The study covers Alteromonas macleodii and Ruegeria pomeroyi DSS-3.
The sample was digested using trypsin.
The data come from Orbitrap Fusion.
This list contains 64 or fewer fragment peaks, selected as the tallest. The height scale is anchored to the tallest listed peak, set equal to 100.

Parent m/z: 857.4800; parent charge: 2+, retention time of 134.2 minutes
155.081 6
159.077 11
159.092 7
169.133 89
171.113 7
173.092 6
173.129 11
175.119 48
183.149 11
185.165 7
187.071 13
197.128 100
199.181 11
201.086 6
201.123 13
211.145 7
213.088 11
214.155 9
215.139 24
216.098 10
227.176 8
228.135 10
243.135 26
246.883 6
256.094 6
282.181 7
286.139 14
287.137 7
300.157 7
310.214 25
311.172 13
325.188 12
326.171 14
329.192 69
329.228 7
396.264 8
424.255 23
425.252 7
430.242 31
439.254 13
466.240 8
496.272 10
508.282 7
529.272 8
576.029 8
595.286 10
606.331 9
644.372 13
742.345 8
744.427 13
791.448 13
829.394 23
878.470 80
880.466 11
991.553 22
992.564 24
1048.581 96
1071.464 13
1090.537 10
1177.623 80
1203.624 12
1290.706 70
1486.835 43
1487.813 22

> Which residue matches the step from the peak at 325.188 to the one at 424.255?
Peak-to-peak difference 99.067; matches valine (V), residue mass 99.068.

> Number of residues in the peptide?
Peptide length = 17 residues.

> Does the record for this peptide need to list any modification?
No, none to report.

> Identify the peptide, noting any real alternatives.
GGIPVLEGLSFTLTPGR 99%

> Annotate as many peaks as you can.
internal PG at 155.081, internal EG-CO at 159.077, internal PV-CO at 169.133, internal GI at 171.113, internal LS-CO at 173.129, y(1) at 175.119, internal IP-CO at 183.149, internal EG at 187.071, internal PV at 197.128, internal LS at 201.123, internal IP at 211.145, internal TL at 215.139, b(3) at 228.135, internal LE at 243.135, internal LEG at 300.157, internal IPV at 310.214, b(4) at 325.188, y(3) at 329.192, a(5) at 396.264, b(5) at 424.255, y(4) at 430.242, internal PVLE at 439.254, y(6) at 644.372, y(7) at 791.448, y(8) at 878.470, y(9) at 991.553, y(9) 13C at 992.564, y(10) at 1048.581, y(11) at 1177.623, y(12) at 1290.706, y(14) at 1486.835

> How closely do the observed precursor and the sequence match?
We calculate m/z 857.4803, so the error is -0.4 ppm.